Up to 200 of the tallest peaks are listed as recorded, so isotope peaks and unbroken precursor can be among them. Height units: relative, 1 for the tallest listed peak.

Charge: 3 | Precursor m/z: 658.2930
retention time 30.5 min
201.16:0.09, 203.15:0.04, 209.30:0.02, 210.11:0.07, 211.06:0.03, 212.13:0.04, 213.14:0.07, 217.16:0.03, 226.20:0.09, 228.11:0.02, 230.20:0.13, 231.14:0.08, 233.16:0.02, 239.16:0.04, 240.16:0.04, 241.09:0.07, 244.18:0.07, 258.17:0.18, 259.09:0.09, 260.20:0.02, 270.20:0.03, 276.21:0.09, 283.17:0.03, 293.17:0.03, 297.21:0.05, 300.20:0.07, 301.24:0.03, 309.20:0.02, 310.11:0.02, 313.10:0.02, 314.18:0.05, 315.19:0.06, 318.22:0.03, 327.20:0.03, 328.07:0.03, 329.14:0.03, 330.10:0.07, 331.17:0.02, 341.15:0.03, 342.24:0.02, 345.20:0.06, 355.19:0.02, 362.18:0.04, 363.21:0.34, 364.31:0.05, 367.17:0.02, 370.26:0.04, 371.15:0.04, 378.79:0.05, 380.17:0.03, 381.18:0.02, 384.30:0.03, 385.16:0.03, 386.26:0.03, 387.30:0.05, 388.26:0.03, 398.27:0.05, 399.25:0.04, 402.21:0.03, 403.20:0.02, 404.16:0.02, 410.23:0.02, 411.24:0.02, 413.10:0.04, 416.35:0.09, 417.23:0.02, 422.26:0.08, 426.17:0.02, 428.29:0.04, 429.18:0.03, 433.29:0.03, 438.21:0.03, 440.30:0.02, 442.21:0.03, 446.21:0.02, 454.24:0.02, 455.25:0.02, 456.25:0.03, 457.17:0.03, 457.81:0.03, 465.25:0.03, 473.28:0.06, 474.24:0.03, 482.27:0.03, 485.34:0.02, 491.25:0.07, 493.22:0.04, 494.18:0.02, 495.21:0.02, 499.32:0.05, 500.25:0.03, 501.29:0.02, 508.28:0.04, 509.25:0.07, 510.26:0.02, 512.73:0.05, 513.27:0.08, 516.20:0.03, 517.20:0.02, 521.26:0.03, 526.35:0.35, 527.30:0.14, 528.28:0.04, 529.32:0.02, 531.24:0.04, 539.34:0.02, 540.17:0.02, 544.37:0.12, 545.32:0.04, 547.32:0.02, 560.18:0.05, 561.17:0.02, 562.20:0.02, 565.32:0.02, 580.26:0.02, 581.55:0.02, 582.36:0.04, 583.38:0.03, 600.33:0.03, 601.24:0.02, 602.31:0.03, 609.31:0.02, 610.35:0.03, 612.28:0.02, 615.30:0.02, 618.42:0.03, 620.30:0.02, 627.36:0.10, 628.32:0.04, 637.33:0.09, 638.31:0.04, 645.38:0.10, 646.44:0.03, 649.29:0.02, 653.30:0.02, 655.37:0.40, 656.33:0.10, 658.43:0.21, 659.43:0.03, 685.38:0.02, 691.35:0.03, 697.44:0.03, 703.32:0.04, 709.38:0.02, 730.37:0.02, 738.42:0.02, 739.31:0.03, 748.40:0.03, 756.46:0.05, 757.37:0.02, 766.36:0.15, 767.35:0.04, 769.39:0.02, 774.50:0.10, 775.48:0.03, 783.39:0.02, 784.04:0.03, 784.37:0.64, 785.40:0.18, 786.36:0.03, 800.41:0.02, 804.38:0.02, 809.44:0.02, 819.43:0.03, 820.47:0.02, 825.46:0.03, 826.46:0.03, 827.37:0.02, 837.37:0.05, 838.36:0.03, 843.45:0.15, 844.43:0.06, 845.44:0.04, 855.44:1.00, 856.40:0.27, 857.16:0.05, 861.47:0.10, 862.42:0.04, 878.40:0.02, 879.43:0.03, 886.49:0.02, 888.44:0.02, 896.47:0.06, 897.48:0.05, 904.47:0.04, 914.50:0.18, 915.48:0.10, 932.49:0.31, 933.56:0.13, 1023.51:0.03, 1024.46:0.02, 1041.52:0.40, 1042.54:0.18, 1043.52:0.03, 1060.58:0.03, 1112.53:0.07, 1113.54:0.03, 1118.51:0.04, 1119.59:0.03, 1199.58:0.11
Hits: {"DKATQTESAWAEEYSEK": "90%"}
Modifications: none
Elemental formula: C84H125N21O34
Precursor error: -6.4 ppm
Share of listed intensity explained: 51%
Backbone bonds with an ion: 14 of 16
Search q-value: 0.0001
Measured neutral mass: 1971.857 Da
Residues the ladder does not order: D1-K2, E16-K17
Annotated peaks:
- b2-H2O, 226.20
- b2, 244.18
- y2-H2O, 258.17
- y2, 276.21
- b3, 315.19
- y3, 363.21
- y3 isotope, 364.31
- b4, 416.35
- b4 isotope, 417.23
- b8-H2O++, 422.26
- y4, 526.35
- b5, 544.37
- b5 isotope, 545.32
- b6-H2O, 627.36
- y5-H2O, 637.33
- b6, 645.38
- b6 isotope, 646.44
- y5, 655.37
- y5 isotope, 656.33
- y6-H2O, 766.36
- b7, 774.50
- b7 isotope, 775.48
- y6, 784.37
- y6 isotope, 785.40
- b8-H2O, 843.45
- y7, 855.44
- y7 isotope, 856.40
- b8, 861.47
- b8 isotope, 862.42
- b9, 932.49
- b9 isotope, 933.56
- y8, 1041.52
- y8 isotope, 1042.54
- y9, 1112.53
- y9 isotope, 1113.54
- y10, 1199.58

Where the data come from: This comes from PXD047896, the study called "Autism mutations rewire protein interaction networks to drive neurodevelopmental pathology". The sample was prepared from Homo sapiens. The study maps protein-protein interactions of 100 high-confidence autism risk genes and of patient-derived missense variants by affinity purification-mass spectrometry in HEK293T cells, with follow-up in Xenopus and human forebrain organoids. Protein abundance was also measured after knockdown in neural progenitor cells. Recorded for this sample: method: Orbitrap Fusion Lumos, label-free. The peptides result from digestion with trypsin. Frag. method: HCD. Low-resolution MS/MS; allow 0.5 m/z on fragment masses.